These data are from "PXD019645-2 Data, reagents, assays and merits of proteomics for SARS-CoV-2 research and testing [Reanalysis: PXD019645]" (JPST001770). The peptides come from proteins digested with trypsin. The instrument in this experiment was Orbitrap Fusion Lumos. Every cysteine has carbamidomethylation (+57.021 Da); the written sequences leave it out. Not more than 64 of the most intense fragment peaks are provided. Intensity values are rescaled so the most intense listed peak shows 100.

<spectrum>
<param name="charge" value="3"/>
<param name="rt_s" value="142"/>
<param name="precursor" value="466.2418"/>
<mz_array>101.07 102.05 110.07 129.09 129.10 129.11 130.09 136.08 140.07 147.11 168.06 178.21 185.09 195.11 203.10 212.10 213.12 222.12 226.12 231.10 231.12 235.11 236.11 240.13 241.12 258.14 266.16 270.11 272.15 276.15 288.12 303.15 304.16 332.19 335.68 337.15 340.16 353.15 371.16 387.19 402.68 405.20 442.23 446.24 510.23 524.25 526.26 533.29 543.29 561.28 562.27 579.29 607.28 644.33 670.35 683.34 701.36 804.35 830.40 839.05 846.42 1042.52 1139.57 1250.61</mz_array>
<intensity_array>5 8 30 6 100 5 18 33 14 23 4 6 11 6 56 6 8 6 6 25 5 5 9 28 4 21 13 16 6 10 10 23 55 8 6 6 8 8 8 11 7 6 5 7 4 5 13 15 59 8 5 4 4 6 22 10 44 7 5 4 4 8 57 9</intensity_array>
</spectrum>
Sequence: KEPGDTVHKEEK
Probability: 0.99
PTMs: none | Elemental formula: C59H97N17O22 | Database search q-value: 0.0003 | Observed mass: 1395.704 Da
Fragment matches:
| m/z | ion |
|---|---|
| 129.10 | y1-18 |
| 1139.57 | y10 |
| 203.10 | y3^2+ |
| 110.07 | imm(H) |
| 240.13 | b2-18 |
| 147.11 | y1 |
| 670.35 | y5 |
| 258.14 | b2 |
| 130.09 | y1-17 |
| 270.11 | internal PGD |
| 533.29 | y4 |
| 387.19 | y3-18 |
| 276.15 | y2 |
| 1250.61 | b11 |
| 371.16 | internal PGDT |
| 1042.52 | y9 |
| 561.28 | b10^2+ |
| 102.05 | imm(E) |
| 335.68 | y5^2+ |
| 405.20 | y3 |
| 524.25 | internal HKEE |
| 607.28 | internal PGDTVH |
| 241.12 | b2-17 |
| 846.42 | b8-18 |
Apparently also in the isolation window: TEGTPNQGK (2+, m/z 466.23): b2 231.10, b3 288.12, y3 332.19, y4 446.24, y5 543.29, y7 701.36, y8 830.40